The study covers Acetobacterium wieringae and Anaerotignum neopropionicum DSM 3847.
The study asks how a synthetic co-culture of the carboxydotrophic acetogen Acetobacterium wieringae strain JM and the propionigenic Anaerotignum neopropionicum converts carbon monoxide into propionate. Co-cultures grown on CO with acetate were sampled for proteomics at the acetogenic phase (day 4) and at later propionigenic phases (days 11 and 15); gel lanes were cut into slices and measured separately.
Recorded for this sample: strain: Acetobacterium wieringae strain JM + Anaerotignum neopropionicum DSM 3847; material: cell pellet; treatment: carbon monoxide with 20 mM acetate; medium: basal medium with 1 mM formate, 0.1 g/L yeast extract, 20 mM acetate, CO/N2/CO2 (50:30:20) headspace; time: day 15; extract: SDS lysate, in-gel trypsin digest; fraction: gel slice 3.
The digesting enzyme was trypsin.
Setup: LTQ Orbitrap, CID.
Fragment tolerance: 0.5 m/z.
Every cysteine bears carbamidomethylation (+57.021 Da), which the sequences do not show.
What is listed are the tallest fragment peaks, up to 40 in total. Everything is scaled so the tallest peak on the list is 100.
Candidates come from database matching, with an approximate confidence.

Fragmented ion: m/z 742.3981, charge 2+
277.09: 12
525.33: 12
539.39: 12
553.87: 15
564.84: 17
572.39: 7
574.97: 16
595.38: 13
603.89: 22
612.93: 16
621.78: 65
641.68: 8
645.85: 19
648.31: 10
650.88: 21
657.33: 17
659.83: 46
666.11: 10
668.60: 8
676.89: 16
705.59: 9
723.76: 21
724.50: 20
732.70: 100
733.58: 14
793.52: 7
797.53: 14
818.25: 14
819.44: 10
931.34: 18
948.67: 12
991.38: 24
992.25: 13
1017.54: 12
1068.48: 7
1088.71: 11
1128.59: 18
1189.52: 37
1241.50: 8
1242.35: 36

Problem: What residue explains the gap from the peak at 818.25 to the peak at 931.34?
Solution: The distance between the peaks is 113.09, which fits the residue mass of leucine or isoleucine (L/I), 113.08.

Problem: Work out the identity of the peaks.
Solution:
818.25  y7
931.34  y8
1242.35  y11
621.78  y11 2+
657.33  y12 2+
1017.54  b10
1189.52  b12
595.38  b12 2+
659.83  b13 2+
612.93  y11-H2O 2+
648.31  b7-H2O or y12-H2O 2+
819.44  y7 M+1

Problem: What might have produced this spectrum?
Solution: GIAPDVILTHATEF
How sure: 99%

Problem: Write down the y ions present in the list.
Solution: y7, y8, y11 and y12.

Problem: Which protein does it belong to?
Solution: Bacterial extracellular solute-binding protein (CLNEO_28290, A0A136WB61, Anaerotignum neopropionicum), residues 45 to 58.

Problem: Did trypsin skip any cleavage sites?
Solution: No missed sites.

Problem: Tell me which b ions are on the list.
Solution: b10, b12 and b13.